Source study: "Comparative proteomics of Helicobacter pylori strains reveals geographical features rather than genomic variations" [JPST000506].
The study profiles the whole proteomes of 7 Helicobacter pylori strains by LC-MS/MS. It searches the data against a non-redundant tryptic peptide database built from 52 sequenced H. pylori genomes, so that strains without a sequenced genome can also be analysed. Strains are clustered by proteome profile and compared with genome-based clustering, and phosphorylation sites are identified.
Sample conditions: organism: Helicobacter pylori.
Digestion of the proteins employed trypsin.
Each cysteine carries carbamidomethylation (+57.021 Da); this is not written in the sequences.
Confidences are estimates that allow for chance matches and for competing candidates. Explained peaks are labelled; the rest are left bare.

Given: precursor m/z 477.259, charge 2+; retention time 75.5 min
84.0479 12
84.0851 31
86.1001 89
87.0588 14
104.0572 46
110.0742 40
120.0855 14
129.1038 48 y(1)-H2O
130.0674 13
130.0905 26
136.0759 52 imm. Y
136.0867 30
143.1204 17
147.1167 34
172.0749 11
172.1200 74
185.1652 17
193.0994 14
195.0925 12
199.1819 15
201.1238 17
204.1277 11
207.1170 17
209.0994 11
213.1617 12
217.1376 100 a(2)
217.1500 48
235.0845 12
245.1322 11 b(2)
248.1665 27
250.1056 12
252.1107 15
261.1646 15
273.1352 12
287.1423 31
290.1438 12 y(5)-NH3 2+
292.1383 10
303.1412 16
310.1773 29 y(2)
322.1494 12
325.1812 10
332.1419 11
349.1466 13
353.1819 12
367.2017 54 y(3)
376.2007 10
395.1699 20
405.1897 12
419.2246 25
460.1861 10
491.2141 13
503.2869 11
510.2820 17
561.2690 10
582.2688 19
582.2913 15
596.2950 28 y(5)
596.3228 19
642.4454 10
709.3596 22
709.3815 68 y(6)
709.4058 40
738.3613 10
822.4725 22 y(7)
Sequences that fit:
- MILTQGYK (high, 98%)
Protein match: Flagellar biosynthesis protein FlhA (flhA, O06758)
Protein positions: 99-106
Organism: Helicobacter pylori
Order taken from the database: T4-Q5, Y7-K8